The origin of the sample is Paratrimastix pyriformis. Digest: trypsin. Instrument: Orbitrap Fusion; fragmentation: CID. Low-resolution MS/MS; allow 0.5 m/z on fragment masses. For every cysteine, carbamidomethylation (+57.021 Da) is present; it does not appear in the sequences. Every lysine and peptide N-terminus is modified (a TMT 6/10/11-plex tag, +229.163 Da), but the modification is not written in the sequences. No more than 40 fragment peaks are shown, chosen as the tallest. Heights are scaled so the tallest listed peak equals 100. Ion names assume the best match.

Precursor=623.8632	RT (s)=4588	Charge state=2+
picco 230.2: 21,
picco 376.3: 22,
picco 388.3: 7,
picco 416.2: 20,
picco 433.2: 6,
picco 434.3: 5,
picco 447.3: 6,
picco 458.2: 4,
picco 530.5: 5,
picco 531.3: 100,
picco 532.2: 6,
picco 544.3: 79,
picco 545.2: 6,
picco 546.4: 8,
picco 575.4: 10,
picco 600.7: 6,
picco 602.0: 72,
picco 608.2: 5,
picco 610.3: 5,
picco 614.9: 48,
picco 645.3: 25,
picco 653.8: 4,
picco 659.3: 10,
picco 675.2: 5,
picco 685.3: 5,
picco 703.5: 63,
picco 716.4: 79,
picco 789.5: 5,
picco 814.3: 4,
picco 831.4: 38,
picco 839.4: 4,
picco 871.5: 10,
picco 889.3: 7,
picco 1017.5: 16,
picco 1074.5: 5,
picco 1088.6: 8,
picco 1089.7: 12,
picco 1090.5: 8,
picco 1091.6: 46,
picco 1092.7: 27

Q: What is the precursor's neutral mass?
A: Computed: 1245.712 Da. Method: (m/z − 1.00728) × 2.

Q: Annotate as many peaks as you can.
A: 376.3 -> y_1; 388.3 -> a_1; 416.2 -> b_1; 447.3 -> y_2; 531.3 -> b_2; 532.2 -> b_2 iso1; 544.3 -> y_3; 545.2 -> y_3 iso1; 614.9 -> precursor-H2O^2+; 645.3 -> y_4; 685.3 -> b_4-H2O; 703.5 -> b_4; 716.4 -> y_5; 814.3 -> y_6-NH3; 831.4 -> y_6; 871.5 -> b_6

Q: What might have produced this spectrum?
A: WDATPAK (high, 99%)

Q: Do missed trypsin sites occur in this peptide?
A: The peptide contains none.